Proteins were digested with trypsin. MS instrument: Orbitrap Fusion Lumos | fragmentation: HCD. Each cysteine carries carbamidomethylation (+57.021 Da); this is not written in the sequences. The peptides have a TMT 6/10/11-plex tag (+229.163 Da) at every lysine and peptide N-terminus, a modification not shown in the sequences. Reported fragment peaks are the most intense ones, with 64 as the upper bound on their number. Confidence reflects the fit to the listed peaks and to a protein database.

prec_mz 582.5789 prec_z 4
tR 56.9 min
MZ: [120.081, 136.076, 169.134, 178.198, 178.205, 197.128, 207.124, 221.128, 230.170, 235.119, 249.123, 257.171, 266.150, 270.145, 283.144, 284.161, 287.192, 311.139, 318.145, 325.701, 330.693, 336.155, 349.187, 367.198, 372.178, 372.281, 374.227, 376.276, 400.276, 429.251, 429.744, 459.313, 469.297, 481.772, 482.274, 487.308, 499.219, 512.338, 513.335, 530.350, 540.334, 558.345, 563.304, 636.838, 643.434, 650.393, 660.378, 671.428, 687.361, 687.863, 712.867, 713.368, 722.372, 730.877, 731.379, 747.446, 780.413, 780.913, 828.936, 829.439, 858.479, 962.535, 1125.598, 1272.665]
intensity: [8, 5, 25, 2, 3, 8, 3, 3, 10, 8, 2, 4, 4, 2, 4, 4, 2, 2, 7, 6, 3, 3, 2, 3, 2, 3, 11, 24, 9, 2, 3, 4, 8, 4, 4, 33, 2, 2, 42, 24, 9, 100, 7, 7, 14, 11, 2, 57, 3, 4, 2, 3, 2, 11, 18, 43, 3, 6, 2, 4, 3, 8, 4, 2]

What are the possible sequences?
GLSAIPVSTFYSQPHHK
Certainty: 99%

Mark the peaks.
b4+ = 558.35, b5+ = 671.43, y4+ = 747.45, y2+ = 513.34, b3+ = 487.31, int PV-CO = 169.13, a4+ = 530.35, y1+ = 376.28, y10++ M+1 = 731.38, a5+ = 643.43, y4++ = 374.23, y3+ = 650.39, y10++ = 730.88, whole tag = 230.17, b4-H2O+ = 540.33, b2+ = 400.28, int PH = 235.12, imm F = 120.08, b3-H2O+ = 469.30, y6+ = 962.54, int PV = 197.13, int STF-H2O = 318.15, y7++ = 563.30, y8++ = 636.84, y3++ = 325.70, imm Y = 136.08, int FY-CO = 283.14, int PVS-H2O = 266.15, a3+ = 459.31, y9++ M+1 = 687.86, y2++ = 257.17, y6++ M+1 = 482.27, int PVS = 284.16, y7+ = 1125.60, y6++ = 481.77, y5-NH3+ = 858.48, int TF-CO = 221.13, y9++ = 687.36, a2+ = 372.28, y5-NH3++ = 429.74, int PH-CO = 207.12, y11++ = 780.41, int STF = 336.16, int FY = 311.14, b1+ = 287.19, int TF = 249.12, int PHH = 372.18, y12++ = 828.94, y8+ = 1272.67, int STFY = 499.22